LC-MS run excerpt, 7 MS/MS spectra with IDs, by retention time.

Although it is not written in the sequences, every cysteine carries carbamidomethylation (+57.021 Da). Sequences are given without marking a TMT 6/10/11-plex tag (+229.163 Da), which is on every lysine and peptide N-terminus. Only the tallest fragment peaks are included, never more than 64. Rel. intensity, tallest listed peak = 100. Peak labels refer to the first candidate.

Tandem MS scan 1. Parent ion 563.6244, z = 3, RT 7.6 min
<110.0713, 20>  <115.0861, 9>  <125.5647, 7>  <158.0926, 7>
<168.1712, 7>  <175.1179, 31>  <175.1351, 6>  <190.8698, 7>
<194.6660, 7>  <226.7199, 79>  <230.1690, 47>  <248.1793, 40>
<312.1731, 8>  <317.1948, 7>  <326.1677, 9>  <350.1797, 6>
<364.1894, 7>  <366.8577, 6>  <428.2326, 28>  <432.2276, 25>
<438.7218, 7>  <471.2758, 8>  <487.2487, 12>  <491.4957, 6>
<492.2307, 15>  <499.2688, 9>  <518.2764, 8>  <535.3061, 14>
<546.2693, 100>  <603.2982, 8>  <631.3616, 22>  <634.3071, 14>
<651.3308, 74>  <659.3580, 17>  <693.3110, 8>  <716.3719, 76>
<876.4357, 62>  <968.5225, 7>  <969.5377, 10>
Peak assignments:
m/z 175.12: y1 +R
m/z 312.17: y2 +H
m/z 651.33: y5 +PNQ
m/z 326.17: y5²⁺
m/z 876.44: y7 +PQ
m/z 438.72: y7²⁺
m/z 487.25: y8²⁺ +P
m/z 317.19: b1 +S
m/z 432.23: b2 +D
m/z 546.27: b3 +N
m/z 659.36: b4 +I
m/z 716.37: b5 +G
m/z 158.09: y1-NH3
m/z 634.31: y5-NH3
m/z 518.28: a3
m/z 631.36: a4
m/z 110.07: Imm-H
m/z 230.17: whole tag
Putative peptide: SDNIGPPQPNQHR (prob. 99%)
Modified residues: only the fixed ones
Precursor mass error: -4.7 ppm
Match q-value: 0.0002

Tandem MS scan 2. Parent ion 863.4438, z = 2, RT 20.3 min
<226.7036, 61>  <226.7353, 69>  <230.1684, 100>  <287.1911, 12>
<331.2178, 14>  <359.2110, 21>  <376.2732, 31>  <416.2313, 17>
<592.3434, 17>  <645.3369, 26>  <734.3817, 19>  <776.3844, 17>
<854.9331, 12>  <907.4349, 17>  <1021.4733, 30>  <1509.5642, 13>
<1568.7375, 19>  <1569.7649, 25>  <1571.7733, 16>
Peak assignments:
m/z 376.27: y1 +K
m/z 592.34: y3 +SE
m/z 287.19: b1 +G
m/z 416.23: b2 +E
m/z 645.34: b4 +TQ
m/z 776.38: b5 +M
m/z 907.43: b6 +M
m/z 1021.47: b7 +N
m/z 854.93: p-NH3²⁺
m/z 230.17: whole tag
Putative peptide: GETQMMNLSEK (prob. 99%)
Modified residues: only the fixed ones
Precursor mass error: -6.5 ppm
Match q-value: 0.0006

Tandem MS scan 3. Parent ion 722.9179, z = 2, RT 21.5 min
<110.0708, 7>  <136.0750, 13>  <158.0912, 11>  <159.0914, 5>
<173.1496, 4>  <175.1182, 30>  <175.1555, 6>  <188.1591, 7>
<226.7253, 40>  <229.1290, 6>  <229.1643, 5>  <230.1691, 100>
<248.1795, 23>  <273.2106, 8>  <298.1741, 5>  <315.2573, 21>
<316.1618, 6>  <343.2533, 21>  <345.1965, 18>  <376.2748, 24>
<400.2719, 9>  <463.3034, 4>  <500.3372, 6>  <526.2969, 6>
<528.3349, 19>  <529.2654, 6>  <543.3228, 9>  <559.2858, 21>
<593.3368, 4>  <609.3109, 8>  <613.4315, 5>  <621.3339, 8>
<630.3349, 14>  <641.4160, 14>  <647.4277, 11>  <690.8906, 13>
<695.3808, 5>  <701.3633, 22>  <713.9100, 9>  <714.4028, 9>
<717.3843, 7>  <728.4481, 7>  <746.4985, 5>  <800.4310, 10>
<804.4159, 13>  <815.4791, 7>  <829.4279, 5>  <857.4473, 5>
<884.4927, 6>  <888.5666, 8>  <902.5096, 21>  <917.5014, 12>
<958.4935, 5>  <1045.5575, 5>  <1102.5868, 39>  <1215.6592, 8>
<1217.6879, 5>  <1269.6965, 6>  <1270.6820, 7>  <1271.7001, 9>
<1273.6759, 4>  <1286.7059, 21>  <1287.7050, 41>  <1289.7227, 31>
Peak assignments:
m/z 175.12: y1 +R
m/z 543.32: y5
m/z 717.38: y7 +SS
m/z 804.42: y8 +S
m/z 917.50: y9 +I
m/z 1045.56: y10 +Q
m/z 1102.59: y11 +G
m/z 343.25: b1 +I
m/z 400.27: b2 +G
m/z 528.33: b3 +Q
m/z 641.42: b4 +I
m/z 728.45: b5 +S
m/z 815.48: b6 +S
m/z 902.51: b7 +S
m/z 158.09: y1-NH3
m/z 229.13: y2-NH3
m/z 316.16: y3-NH3
m/z 526.30: y5-NH3
m/z 884.49: b7-H2O
m/z 315.26: a1
m/z 500.34: a3
m/z 713.91: p-H2O²⁺
m/z 714.40: p-NH3²⁺
m/z 298.17: int(SPL)
m/z 230.17: whole tag
Putative peptide: IGQISSSPLSAR (prob. 99%)
Modified residues: only the fixed ones
Precursor mass error: -2.5 ppm
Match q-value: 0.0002

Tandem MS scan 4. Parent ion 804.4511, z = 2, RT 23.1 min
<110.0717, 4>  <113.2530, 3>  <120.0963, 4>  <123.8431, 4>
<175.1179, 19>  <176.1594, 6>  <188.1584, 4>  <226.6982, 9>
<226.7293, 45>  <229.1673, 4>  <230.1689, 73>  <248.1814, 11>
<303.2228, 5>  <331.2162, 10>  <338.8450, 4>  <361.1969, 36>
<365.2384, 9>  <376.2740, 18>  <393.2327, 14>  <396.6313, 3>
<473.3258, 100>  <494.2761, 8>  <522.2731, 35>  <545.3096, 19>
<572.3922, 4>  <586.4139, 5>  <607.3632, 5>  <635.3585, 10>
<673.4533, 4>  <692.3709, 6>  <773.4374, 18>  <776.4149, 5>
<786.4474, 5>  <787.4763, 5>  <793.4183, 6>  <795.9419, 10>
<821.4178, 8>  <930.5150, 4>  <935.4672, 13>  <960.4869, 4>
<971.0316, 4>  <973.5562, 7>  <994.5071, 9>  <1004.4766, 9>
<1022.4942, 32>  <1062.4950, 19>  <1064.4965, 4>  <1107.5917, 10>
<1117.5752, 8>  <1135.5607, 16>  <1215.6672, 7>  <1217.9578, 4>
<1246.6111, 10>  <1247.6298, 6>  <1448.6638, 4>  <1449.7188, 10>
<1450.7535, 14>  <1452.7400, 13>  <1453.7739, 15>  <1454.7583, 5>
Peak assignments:
m/z 376.27: y1 +K
m/z 473.33: y2 +P
m/z 586.41: y3 +I
m/z 673.45: y4 +S
m/z 787.48: y5 +N
m/z 973.56: y7 +GE
m/z 1215.67: y9 +EI
m/z 393.23: b1 +Y
m/z 522.27: b2 +E
m/z 635.36: b3 +I
m/z 692.37: b4 +G
m/z 821.42: b5 +E
m/z 935.47: b6 +N
m/z 1022.49: b7 +S
m/z 1135.56: b8 +I
m/z 1004.48: b7-H2O
m/z 1117.58: b8-H2O
m/z 365.24: a1
m/z 494.28: a2
m/z 607.36: a3
m/z 793.42: a5
m/z 994.51: a7
m/z 1107.59: a8
m/z 795.94: p-NH3²⁺
m/z 230.17: whole tag
Putative peptide: YEIGENSIPK (prob. 99%)
Modified residues: only the fixed ones
Precursor mass error: -5.9 ppm
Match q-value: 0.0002

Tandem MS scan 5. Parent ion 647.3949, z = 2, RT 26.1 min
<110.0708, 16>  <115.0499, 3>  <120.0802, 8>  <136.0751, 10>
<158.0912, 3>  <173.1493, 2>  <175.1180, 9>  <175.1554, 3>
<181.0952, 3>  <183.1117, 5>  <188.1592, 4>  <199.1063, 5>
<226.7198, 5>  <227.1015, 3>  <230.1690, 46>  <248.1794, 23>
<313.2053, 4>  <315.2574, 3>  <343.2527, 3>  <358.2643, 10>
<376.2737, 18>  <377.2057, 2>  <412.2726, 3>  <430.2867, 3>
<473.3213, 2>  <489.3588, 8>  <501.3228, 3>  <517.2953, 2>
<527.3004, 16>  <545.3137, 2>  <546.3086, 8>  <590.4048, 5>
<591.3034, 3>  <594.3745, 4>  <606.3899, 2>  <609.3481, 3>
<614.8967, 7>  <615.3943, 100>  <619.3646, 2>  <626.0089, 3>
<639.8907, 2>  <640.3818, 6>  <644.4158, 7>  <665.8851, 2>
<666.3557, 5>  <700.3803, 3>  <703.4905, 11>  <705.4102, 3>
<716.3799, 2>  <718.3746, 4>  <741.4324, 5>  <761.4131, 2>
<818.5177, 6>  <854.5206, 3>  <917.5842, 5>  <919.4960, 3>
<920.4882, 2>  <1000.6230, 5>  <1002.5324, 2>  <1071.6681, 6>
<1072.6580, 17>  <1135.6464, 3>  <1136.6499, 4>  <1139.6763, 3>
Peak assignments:
m/z 376.27: y1 +K
m/z 489.36: y2 +L
m/z 590.40: y3 +T
m/z 703.49: y4 +L
m/z 818.52: y5 +D
m/z 917.58: y6 +V
m/z 377.21: b1 +M(+15.99)
m/z 591.30: b3 +VD
m/z 358.26: y1-H2O
m/z 412.27: b2-CH4SO
m/z 527.30: b3-CH4SO
m/z 640.38: b4-CH4SO
m/z 741.43: b5-CH4SO
m/z 854.52: b6-CH4SO
m/z 615.39: p-CH4SO²⁺
m/z 230.17: whole tag
Putative peptide: M(+15.99)VDLTLK (prob. 90%)
Modified residues: oxidation on M1
Precursor mass error: -2.1 ppm
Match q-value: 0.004

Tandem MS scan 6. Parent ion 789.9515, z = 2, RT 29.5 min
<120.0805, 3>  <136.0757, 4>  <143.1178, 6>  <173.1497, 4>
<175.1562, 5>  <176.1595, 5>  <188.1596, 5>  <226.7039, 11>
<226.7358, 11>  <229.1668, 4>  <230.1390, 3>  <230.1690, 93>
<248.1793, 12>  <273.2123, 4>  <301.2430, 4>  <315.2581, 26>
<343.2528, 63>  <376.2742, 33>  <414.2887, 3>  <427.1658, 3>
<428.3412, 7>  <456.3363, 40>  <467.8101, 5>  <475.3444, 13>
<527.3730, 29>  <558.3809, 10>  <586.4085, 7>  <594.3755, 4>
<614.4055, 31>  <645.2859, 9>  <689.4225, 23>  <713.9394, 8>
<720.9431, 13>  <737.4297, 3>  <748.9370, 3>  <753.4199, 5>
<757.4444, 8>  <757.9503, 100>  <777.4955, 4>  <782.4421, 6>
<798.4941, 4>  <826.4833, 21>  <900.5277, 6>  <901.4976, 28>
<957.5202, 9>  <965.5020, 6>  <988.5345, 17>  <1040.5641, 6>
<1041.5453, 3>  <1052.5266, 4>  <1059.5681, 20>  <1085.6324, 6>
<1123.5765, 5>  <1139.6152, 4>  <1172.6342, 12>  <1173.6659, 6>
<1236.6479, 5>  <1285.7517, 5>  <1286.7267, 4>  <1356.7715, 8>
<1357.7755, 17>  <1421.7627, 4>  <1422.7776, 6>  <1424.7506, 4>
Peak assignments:
m/z 376.27: y1 +K
m/z 475.34: y2 +V
m/z 753.42: y4 +MM(+15.99)
m/z 965.50: y6 +PD
m/z 1052.53: y7 +S
m/z 1236.65: y9 +IA
m/z 343.25: b1 +L
m/z 456.34: b2 +I
m/z 527.37: b3 +A
m/z 614.41: b4 +S
m/z 826.48: b6 +PD
m/z 957.52: b7 +M
m/z 558.38: y3-CH4SO
m/z 689.42: y4-CH4SO
m/z 901.50: y6-CH4SO
m/z 988.53: y7-CH4SO
m/z 1059.57: y8-CH4SO
m/z 1172.63: y9-CH4SO
m/z 1040.56: b8-CH4SO
m/z 1139.62: b9-CH4SO
m/z 315.26: a1
m/z 428.34: a2
m/z 586.41: a4
m/z 798.49: a6
m/z 757.95: p-CH4SO²⁺
m/z 230.17: whole tag
Putative peptide: LIASPDMM(+15.99)VK (prob. 95%)
Modified residues: oxidation on M8
Precursor mass error: -2.7 ppm
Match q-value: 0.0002

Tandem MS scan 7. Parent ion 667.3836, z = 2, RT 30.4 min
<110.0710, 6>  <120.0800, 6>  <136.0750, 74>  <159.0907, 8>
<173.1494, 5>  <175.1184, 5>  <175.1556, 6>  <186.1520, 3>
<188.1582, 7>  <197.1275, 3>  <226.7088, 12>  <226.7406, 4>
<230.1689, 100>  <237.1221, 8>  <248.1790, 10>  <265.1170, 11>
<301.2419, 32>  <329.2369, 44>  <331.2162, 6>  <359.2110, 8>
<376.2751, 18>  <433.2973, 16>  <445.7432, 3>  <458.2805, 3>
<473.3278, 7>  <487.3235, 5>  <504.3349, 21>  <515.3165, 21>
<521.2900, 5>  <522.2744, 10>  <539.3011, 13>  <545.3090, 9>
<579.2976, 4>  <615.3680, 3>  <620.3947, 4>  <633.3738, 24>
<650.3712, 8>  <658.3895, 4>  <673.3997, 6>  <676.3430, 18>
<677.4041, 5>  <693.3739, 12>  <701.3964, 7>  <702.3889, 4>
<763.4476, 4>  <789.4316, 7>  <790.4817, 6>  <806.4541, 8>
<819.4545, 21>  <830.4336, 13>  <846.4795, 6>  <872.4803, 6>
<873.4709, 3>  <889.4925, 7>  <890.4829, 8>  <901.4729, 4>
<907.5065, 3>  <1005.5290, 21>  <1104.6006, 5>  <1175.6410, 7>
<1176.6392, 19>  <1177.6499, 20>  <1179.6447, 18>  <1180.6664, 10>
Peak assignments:
m/z 376.28: y1 +K
m/z 433.30: y2 +G
m/z 504.33: y3 +A
m/z 633.37: y4 +E
m/z 819.45: y5 +W
m/z 1005.53: y6 +W
m/z 329.24: b1 +V
m/z 515.32: b2 +W
m/z 701.40: b3 +W
m/z 830.43: b4 +E
m/z 901.47: b5 +A
m/z 615.37: y4-H2O
m/z 301.24: a1
m/z 487.32: a2
m/z 673.40: a3
m/z 873.47: a5
m/z 658.39: p-H2O²⁺
m/z 159.09: Imm-W
m/z 230.17: whole tag
m/z 702.39: b3 iso1
Putative peptide: VWWEAGK (prob. 99%)
Modified residues: only the fixed ones
Precursor mass error: -5.2 ppm
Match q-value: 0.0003

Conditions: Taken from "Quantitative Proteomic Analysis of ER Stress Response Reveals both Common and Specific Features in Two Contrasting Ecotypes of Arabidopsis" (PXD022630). Sampled organism(s): Arabidopsis thaliana. Sample details: material: whole seedlings. Cleavage enzyme: trypsin. How were the spectra acquired? On Q Exactive, using HCD.